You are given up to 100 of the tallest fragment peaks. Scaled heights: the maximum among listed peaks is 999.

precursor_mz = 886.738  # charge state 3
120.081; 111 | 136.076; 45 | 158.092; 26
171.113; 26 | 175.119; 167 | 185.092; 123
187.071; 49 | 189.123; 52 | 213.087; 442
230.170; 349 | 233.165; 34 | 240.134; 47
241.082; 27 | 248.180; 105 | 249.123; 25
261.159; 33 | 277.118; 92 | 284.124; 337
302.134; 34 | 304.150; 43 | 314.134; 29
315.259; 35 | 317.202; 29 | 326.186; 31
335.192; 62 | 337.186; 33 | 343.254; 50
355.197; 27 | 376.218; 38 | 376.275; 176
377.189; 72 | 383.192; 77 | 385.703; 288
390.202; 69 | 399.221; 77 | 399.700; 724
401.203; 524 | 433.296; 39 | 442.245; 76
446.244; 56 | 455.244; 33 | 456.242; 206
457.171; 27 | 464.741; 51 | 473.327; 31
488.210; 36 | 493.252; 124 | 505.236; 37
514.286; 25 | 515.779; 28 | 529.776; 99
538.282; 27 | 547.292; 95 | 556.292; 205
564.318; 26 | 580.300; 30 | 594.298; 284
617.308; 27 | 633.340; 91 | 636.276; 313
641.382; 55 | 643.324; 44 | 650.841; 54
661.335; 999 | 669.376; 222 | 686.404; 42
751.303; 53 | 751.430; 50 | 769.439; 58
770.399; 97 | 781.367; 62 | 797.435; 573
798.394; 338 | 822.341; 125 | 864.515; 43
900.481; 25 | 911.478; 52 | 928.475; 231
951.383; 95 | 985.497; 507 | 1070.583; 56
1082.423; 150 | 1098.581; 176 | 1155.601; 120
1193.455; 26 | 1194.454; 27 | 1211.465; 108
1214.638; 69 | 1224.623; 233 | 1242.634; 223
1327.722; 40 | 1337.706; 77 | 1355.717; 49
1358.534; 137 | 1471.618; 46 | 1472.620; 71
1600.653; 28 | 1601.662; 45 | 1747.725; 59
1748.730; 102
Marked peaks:
- y1, 175.119
- y4, 505.236
- y5, 636.276
- y6, 751.303
- y7, 822.341
- y8, 951.383
- y9, 1082.423
- y10, 1211.465
- y11, 1358.534
- y12, 1471.618
- y13, 1600.653
- y14, 1747.725
- b1, 317.202
- b2, 446.244
- b3, 547.292
- b4, 661.335
- b5, 798.394
- b5^2+, 399.700
- b6, 911.478
- b6^2+, 456.242
- b7^2+, 529.776
- b8^2+, 594.298
- b9^2+, 650.841
- y1-NH3, 158.092
- y4-NH3, 488.210
- y10-H2O, 1193.455
- b4-H2O, 643.324
- b5-NH3, 781.367
- a4, 633.340
- a5, 770.399
- int(IFE), 390.202
- Imm-F, 120.081
- intact tag, 230.170
- y10-H2O isotope, 1194.454
- y12 isotope, 1472.620
- y13 isotope, 1601.662
- y14 isotope, 1748.730
Rank 1: (tmt)-SETNHIFELFEMEADMNSER 99%
PTMs: a TMT 6/10/11-plex tag on the N-terminus | Molecular formula: C110[13C]4H173N28[15N]O40S2 | Calculated mass: 2657.1941 Da | Matched intensity: 45% | Backbone bonds with an ion: 17 of 19 | Protein: Restin homolog (CLIP-190, Q9VJE5) | Protein positions: 1146-1165 | Order taken from the database: N17-E19

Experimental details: The origin of the sample is Drosophila melanogaster. Sample conditions: run type: fraction series; strain: w1118; material: thorax (skeletal muscle), male; mixed conditions: age 1 week and 8 weeks; fraction: 13. Enzyme: trypsin. The instrument in this experiment was Orbitrap Fusion; ions were fragmented by HCD.